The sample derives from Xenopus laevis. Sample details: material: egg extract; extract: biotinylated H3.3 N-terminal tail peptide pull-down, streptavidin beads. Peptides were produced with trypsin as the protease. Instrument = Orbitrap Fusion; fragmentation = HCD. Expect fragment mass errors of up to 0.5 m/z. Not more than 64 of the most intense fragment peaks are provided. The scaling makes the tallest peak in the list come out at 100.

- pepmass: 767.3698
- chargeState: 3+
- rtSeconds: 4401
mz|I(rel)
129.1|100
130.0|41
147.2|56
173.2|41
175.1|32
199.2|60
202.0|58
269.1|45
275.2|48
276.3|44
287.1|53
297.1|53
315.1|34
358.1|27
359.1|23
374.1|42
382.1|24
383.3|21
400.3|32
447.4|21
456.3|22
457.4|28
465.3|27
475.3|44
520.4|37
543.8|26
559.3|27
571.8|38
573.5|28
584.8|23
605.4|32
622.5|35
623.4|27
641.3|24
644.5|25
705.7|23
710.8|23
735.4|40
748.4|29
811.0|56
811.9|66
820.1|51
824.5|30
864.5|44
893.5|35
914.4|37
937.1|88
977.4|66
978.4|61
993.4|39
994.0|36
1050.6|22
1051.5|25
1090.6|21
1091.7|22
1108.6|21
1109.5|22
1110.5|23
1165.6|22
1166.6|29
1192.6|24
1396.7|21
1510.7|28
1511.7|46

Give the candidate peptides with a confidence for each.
{"GGSLLSFQDDDDGEEIFTVKK": "almost certain, 99%"}

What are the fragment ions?
ion	m/z
y1+	147.2
y2+	275.2
y3+	374.1
y4+	475.3
y5+	622.5
y6+	735.4
y7+	864.5
y9+	1050.6
y10+	1165.6
y13+	1510.7
y14++	820.1
y15++	893.5
y16++	937.1
y20+++	748.4
b3+	202.0
b4+	315.1
y1-H2O+	129.1
y4-H2O+	457.4
b4-H2O+	297.1
b11-H2O++	559.3
y17++ or y8+	993.4

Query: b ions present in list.
b3 and b4.

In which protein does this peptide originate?
GCF C-terminal domain-containing protein (paxbp1.S, A0A974HVA7), residues 70 to 90.

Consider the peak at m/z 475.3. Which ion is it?
That's y4+ at m/z 475.3, in other words the last 4 residues (TVKK), charge 1+.